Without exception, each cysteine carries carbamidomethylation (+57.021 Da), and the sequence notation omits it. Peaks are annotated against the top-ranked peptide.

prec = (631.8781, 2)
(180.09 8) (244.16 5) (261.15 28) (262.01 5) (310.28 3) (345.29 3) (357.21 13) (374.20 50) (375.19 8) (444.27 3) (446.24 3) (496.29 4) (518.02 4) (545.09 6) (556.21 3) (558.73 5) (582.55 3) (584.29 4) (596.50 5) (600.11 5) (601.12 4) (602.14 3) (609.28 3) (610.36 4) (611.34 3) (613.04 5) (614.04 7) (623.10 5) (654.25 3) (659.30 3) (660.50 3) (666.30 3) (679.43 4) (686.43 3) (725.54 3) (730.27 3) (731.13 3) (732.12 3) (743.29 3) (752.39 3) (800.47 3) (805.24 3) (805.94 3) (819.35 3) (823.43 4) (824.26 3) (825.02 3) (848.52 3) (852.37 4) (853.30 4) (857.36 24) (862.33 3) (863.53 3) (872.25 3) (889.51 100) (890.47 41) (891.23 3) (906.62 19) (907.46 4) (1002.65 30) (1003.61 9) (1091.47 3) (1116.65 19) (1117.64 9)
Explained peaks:
357.21  y3
444.27  y4
679.43  y6
889.51  y8
1002.65  y9
261.15  b2
374.20  b3
584.29  b5
906.62  b8
1003.61  b9
1116.65  b10
375.19  b3 M+1
890.47  y8 M+1
907.46  b8 M+1
1117.64  b10 M+1
What it could be:
  IM[+15.9949]IPLK[+6.0201]TSPLQ [almost certain, 99%]
Mods: oxidation on M2 and a heavy SILAC label on K6
Calculated mass: 1261.7411 Da
Precursor mass error: +0.4 ppm
Bonds covered: 7 of 10
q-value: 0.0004
Protein: Protein NipSnap homolog 2 (Nipsnap2, O55126)
Protein positions: 271-281
Neutral mass: 1261.742 Da

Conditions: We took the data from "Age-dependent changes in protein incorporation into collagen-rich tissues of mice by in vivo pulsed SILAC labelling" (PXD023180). Sample: Mus musculus. Conditions of this sample: treatment: pulsed SILAC heavy lysine diet. The proteins had been digested by trypsin. Fragmentation was done with CID. MS2 resolution: low (0.5 m/z tolerance).